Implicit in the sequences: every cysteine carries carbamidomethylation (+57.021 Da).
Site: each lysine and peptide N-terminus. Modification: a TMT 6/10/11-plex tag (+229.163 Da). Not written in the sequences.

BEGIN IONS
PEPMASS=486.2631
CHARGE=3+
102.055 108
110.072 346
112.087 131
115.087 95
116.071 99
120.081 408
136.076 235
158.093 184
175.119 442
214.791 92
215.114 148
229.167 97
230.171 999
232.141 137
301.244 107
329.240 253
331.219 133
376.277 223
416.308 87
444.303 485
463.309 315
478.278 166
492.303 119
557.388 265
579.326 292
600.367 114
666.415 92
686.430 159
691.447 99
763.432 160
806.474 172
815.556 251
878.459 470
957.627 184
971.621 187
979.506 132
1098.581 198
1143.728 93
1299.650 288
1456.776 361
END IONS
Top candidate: VYRDDTFVGR
Estimated confidence: 99%
Elemental formula: C62[13C]4H102N17[15N]O19; Precursor mass error: +0.1 ppm; Intensity explained: 53%; Cleavages seen: 7 of 9; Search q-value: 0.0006; Measured neutral mass: 1455.767 Da; Order not shown by the fragments: R3-D4, F7-V8
Assigned peaks: tag ion (230.171) | b5 (878.459) | y1 (175.119) | F immonium (120.081) | p (1456.776) | y5 (579.326) | b1 (329.240) | Y immonium (136.076) | y1-NH3 (158.093) | y4 (478.278) | b4 (763.432) | y2-NH3 (215.114) | y2 (232.141) | b6 (979.506) | R-NH3 immonium (112.087) | b2 (492.303) | a1 (301.244)

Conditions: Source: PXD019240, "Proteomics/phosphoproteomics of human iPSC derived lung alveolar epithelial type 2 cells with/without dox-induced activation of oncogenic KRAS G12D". This sample is of Homo sapiens origin. Sample details: strain: iPSC line with NKX2-1 GFP and SFTPC tdTomato reporters; material: iPSC-derived alveolar epithelial type 2 cells; genotype: doxycycline-inducible KRAS G12D in AAVS1; extract: whole proteome; tmt mix: doxycycline vs vehicle. The proteins had been digested by trypsin. Acquisition was done on Q Exactive HF-X. Fragment m/z values are singly charged equivalents where a charge could be assigned, and as recorded otherwise.